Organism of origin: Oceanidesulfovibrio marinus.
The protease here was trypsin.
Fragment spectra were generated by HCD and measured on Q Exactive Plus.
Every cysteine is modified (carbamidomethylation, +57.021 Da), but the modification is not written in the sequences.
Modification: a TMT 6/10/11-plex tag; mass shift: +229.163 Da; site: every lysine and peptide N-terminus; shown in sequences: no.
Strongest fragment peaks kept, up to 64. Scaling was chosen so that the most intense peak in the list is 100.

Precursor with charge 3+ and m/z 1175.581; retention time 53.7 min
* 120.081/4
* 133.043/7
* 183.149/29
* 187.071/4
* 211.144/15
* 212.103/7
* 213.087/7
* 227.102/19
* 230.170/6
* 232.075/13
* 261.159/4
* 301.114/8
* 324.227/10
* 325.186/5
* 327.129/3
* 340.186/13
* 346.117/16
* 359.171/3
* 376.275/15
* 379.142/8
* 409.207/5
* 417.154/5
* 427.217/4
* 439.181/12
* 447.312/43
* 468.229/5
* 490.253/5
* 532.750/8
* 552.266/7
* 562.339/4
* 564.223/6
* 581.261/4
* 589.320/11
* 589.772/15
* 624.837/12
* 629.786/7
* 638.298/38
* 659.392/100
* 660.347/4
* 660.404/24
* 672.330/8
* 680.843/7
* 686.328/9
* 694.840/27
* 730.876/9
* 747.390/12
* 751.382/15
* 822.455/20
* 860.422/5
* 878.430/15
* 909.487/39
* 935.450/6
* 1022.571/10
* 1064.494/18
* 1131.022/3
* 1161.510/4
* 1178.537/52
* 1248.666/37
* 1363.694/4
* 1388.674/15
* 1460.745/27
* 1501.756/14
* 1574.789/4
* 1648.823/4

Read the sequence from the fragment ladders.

The 3+ precursor ion, m/z 1175.581, has neutral mass 3523.721 Da.

From a start of water plus a proton (19.018), the y ions read from the C-terminal end:
y1 376.275: +357.257 = K(+229.16)
y2 447.312: +71.037 = A
y3 562.339: +115.027 = D
y4 659.392: +97.053 = P
y5 822.455: +163.063 = Y
y6 909.487: +87.032 = S
y7 1022.571: +113.084 = L/I
y9 1248.666: +226.095 = a gap, perhaps E + P
y10 1363.694: +115.028 = D
y11 1460.745: +97.051 = P
y12 1574.789: +114.044 = N
MH+ minus the last y ion: 1949.94 = a stretch that the mass alone does not identify

The b ions, taken from the N-terminus, build up from a proton (1.007):
b2 490.253: +489.246 = a gap, perhaps E + M, after taking off the terminal +229.16
b3 589.320: +99.067 = V
b5 747.390: +158.070 = a gap, perhaps A + S, or G + T
b6 878.430: +131.040 = M
b7 935.450: +57.020 = G
b8 1064.494: +129.044 = E
b9 1178.537: +114.043 = N
b11 1388.674: +210.137 = a gap, perhaps L/I + P
b12 1501.756: +113.082 = L/I
b13 1648.823: +147.067 = F

Joining the ladders at b 1648.823 and y 1574.789: 302.12 = a stretch that the mass alone does not identify

These steps get as far as <gap 489.246>V<gap 158.070>MGEN<gap 210.137>LF<gap 302.12>NPD<gap 226.095>LSYPDAK, leaving the gaps open. Leu and Ile weigh the same, so both are written L.

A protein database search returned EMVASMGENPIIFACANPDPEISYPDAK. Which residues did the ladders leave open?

- (tmt)-EM: calculated 489.246, observed 489.246
- AS: calculated 158.069, observed 158.070
- PI: calculated 210.137, observed 210.137
- AC(cam)A: calculated 302.105, observed 302.12
- PE: calculated 226.095, observed 226.095
Its calculated mass is 3523.708 Da, and the precursor gives 3523.721.

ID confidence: high
Assignments:
y1: 376.275
y2: 447.312
y3: 562.339
y4: 659.392
y5: 822.455
y6: 909.487
y7: 1022.571
y9: 1248.666
y9^2: 624.837
y10: 1363.694
y11: 1460.745
y11^2: 730.876
y12: 1574.789
b2: 490.253
b3: 589.320
b5: 747.390
b6: 878.430
b7: 935.450
b8: 1064.494
b9: 1178.537
b11: 1388.674
b12: 1501.756
b13: 1648.823
b6-18: 860.422
b9-17: 1161.510
internal PI-28: 183.149
internal GE: 187.071
internal PI: 211.144
internal NP: 212.103
internal PD: 213.087
internal PE: 227.102
internal AC: 232.075
internal IF: 261.159
internal GEN: 301.114
internal PII: 324.227
internal NPI: 325.186
internal NPD: 327.129
internal PEI: 340.186
internal CAN: 346.117
internal FAC: 379.142
internal ACAN: 417.154
internal PEIS: 427.217
internal PDPE: 439.181
internal PDPEI: 552.266
imm. F: 120.081
imm. C(cam): 133.043
tag ion: 230.170